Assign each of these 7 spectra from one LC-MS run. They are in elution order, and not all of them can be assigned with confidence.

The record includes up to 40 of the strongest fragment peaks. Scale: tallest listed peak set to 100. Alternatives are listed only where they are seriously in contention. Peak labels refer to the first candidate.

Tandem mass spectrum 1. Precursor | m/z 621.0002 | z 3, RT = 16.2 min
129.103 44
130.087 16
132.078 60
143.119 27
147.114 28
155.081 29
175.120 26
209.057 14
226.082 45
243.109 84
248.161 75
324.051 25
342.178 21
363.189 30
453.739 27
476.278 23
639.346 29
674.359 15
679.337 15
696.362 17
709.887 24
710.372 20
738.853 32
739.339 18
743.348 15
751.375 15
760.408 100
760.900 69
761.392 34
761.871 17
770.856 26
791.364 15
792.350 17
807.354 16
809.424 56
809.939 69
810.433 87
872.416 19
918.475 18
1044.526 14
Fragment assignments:
- y_1-H2O, 129.103
- y_1-NH3, 130.087
- y_1, 147.114
- b_2-NH3, 226.082
- b_2, 243.109
- y_2, 248.161
- b_3, 342.178
- y_3, 363.189
- y_4, 476.278
- y_13^2+, 674.359
- y_14^2+, 709.887
- y_15^2+, 760.408
- y_16^2+, 809.939
- y_16^2+ M+1, 810.433
Proposed sequence: NQVTATK[Methyl]ADGGTQVIDTK - low, 60% or NQVTATKAD[Methyl]GGTQVIDTK - very low, 20% or another sequence or form - very low, 20%
The peaks do not settle the modification site.

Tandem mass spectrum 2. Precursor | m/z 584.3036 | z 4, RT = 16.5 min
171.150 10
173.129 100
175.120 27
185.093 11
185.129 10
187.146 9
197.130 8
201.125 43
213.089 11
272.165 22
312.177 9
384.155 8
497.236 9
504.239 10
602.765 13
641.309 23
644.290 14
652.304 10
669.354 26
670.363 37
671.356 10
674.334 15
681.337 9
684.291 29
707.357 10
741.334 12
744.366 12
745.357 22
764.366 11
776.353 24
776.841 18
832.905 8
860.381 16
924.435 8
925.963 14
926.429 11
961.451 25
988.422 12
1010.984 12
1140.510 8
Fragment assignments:
- y_1, 175.120
- a_2, 187.146
- b_2-H2O, 197.130
- y_16^3+, 641.309
- y_17^3+, 674.334
- y_11^2+, 707.357
- y_12^2+, 764.366
- y_13^2+, 832.905
- y_16^2+, 961.451
- y_17^2+, 1010.984
Proposed sequence: ITVVAGEHNIEETEHTEQK[Methyl]R - very low, 15% or ITVVAGEHNIEETEHTE[Methyl]QKR - very low, 5% or ITVVAGEHNIE[Methyl]ETEHTEQKR - very low, 5% or ITVVAGEHNIEE[Methyl]TEHTEQKR - very low, 5% or another sequence or form - moderate, 70%
The peaks do not settle the modification site.

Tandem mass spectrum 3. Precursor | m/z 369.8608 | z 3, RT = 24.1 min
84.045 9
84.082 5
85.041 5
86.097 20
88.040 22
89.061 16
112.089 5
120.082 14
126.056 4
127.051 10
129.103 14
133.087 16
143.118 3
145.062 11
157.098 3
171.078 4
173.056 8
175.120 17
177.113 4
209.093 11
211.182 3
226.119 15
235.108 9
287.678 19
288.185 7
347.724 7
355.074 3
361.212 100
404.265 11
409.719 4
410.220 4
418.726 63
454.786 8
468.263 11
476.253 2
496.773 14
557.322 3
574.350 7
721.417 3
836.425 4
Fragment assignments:
- a_1, 88.040
- immonium R-NH3, 112.089
- immonium F, 120.082
- int(GV-CO), 129.103
- a_2, 145.062
- int(GV), 157.098
- b_2, 173.056
- y_1, 175.120
- y_4^2+, 287.678
- y_5^2+, 361.212
- y_6-H2O^2+, 409.719
- y_6^2+, 418.726
- y_7^2+, 468.263
- int(DFGK[Dimethyl]), 476.253
- y_8^2+, 496.773
- y_4-NH3, 557.322
- y_4, 574.350
- y_5, 721.417
Proposed sequence: DGVDFGK[Dimethyl]WR - high, 85% or another sequence or form - very low, 15%
Error: +8.7 ppm | Explained intensity: 64% | Taxon: Homo sapiens

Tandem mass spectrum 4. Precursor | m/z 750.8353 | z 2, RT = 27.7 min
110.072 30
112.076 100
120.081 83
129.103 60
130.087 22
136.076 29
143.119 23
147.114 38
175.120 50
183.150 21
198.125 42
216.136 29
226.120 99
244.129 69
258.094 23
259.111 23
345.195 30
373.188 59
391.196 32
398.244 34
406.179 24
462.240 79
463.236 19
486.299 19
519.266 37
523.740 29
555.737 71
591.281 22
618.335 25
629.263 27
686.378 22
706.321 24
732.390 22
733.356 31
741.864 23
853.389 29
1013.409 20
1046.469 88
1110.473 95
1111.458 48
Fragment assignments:
- immonium F, 120.081
- a_1, 129.103
- y_1-NH3, 130.087
- y_1, 147.114
- a_2, 216.136
- b_2-H2O, 226.120
- b_2, 244.129
- b_3-H2O, 373.188
- b_3, 391.196
- y_4-CH4SO, 398.244
- y_4, 462.240
- y_9-CH4SO^2+, 523.740
- y_9^2+, 555.737
- y_5, 591.281
- y_10^2+, 629.263
- y_6, 706.321
- y_7, 853.389
- y_8, 1013.409
- y_9-CH4SO, 1046.469
- y_9, 1110.473
Proposed sequence: K[Formyl]SFPC[Carbamidomethyl]FDEPAM[Oxidation]K - high, 90%
Error: +9.0 ppm | Explained intensity: 61% | Taxon: Homo sapiens

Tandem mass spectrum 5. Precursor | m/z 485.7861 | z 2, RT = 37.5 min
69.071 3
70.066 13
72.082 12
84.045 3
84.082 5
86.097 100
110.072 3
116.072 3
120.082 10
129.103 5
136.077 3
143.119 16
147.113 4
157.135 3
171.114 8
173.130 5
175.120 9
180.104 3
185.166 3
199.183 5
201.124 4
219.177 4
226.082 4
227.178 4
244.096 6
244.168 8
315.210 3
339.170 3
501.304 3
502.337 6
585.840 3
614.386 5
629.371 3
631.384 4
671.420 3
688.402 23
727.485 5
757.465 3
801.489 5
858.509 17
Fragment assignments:
- immonium P, 70.066
- immonium V, 72.082
- immonium Q-NH3, 84.045
- immonium K-NH3, 84.082
- immonium L/I, 86.097
- y_1-H2O, 129.103
- int(VA-CO), 143.119
- y_1, 147.113
- int(VA), 171.114
- int(SL-CO), 173.130
- int(LL-CO), 199.183
- int(SL), 201.124
- b_2-H2O, 226.082
- int(LL), 227.178
- b_2, 244.096
- y_2, 244.168
- y_3, 315.210
- b_3-H2O, 339.170
- y_5, 501.304
- y_6, 614.386
- y_7, 727.485
Proposed sequence: [Formyl]-QSLLSVAPK - moderate, 70% or another sequence or form - very low, 30%

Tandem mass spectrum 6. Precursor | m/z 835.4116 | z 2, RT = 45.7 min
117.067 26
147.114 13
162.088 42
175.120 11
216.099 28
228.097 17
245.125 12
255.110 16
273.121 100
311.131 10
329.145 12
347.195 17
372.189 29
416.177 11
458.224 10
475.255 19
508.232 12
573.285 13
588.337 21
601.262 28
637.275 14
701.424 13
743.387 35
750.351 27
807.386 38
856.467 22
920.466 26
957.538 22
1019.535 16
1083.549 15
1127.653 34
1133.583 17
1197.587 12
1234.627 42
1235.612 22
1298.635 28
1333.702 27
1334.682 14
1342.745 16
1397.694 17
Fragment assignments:
- a_1, 117.067
- y_1, 175.120
- int(TN), 216.099
- a_2, 245.125
- b_2-H2O, 255.110
- b_2, 273.121
- b_3, 372.189
- y_3, 508.232
- y_4-CH4SO, 573.285
- y_4, 637.275
- y_6-CH4SO, 743.387
- b_6, 750.351
- y_6, 807.386
- y_7-CH4SO, 856.467
- y_7, 920.466
- y_8-CH4SO, 1019.535
- y_8, 1083.549
- y_9-CH4SO, 1133.583
- y_9, 1197.587
- y_10-CH4SO, 1234.627
- y_10, 1298.635
- y_11-CH4SO, 1333.702
- y_11, 1397.694
Proposed sequence: [Carbamidomethyl]-SQVTNYLGIEWM[Oxidation]R - moderate, 70% or another sequence or form - very low, 30%

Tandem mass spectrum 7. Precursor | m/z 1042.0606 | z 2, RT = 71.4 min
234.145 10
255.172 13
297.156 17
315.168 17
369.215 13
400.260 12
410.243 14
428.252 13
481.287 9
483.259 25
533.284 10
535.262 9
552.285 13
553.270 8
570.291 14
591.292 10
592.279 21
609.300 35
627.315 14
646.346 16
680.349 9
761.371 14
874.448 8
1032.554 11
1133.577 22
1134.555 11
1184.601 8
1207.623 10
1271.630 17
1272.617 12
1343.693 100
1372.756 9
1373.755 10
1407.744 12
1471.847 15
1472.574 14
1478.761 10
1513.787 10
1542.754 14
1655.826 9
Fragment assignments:
- b_2, 255.172
- b_3, 369.215
- b_4, 483.259
- b_5-H2O, 552.285
- b_5-NH3, 553.270
- b_5, 570.291
- b_6-H2O, 609.300
- b_6, 627.315
- y_6, 646.346
- y_7, 761.371
- y_8, 874.448
- y_11, 1133.577
- y_13, 1343.693
Proposed sequence: [Formyl]-ILNNSGLPITSAIDLEDAAK - high, 90%
Error: +10.6 ppm | Explained intensity: 48% | Taxon: Homo sapiens

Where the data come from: In terms of species, the sample is from Homo sapiens. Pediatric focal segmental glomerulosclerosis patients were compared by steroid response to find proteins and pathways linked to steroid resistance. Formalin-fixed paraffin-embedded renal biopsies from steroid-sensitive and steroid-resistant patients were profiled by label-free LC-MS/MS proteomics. Protein cleavage by trypsin. Spectra from Q Exactive HF, fragmentation method HCD.